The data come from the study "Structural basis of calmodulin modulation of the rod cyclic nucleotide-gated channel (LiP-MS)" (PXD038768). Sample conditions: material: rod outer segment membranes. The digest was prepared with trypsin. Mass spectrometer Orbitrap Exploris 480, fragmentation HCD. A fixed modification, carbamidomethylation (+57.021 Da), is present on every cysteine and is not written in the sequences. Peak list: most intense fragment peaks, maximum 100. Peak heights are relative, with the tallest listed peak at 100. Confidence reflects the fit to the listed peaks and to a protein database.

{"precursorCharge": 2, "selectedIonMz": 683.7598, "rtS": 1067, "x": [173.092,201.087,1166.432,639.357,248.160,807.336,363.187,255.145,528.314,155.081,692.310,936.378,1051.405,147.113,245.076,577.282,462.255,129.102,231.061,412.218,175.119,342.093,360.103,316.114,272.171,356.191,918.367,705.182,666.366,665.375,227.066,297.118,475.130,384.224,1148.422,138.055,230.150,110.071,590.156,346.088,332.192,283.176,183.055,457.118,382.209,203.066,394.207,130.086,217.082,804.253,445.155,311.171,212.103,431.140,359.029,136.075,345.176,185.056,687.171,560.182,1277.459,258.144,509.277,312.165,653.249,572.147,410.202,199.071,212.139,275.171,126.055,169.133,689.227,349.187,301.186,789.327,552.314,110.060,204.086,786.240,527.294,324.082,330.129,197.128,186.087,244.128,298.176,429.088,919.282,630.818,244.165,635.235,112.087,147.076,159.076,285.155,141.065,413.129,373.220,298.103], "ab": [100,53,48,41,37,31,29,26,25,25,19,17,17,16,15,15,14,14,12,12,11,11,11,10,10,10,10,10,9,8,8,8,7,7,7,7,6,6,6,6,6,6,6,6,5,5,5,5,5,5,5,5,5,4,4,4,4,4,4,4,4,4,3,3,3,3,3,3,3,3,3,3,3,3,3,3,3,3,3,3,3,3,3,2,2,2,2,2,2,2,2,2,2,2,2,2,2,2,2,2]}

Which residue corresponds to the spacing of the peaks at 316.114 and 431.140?
Gap: 115.026 | Match: aspartate (D) | Residue mass: 115.027

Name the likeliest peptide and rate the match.
AEDDEDDDVDTK - 99%

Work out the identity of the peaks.
147.113 (y1); 248.160 (y2); 363.187 (y3); 462.255 (y4); 577.282 (y5); 692.310 (y6); 807.336 (y7); 936.378 (y8); 1051.405 (y9); 1166.432 (y10); 201.087 (b2); 316.114 (b3); 431.140 (b4); 560.182 (b5); 129.102 (y1-H2O); 130.086 (y1-NH3); 230.150 (y2-H2O); 345.176 (y3-H2O); 789.327 (y7-H2O); 918.367 (y8-H2O); 1148.422 (y10-H2O); 1277.459 (y11-H2O); 298.103 (b3-H2O); 413.129 (b4-H2O); 173.092 (a2); 199.071 (int. DT-H2O); 203.066 (int. DD-CO); 217.082 (int. DT); 227.066 (int. ED-H2O); 231.061 (int. DD); 245.076 (int. ED); 330.129 (int. DDV); 342.093 (int. EDD-H2O); 346.088 (int. DDD); 360.103 (int. EDD); 445.155 (int. DDDV); 475.130 (int. DDED)

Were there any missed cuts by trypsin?
No missed sites.

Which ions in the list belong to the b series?
b2, b3, b4 and b5.

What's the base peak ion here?
Peak at m/z 173.092, assigned a2: the first 2 residues (AE), charge 1+, minus CO.

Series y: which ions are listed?
y1, y2, y3, y4, y5, y6, y7, y8, y9 and y10.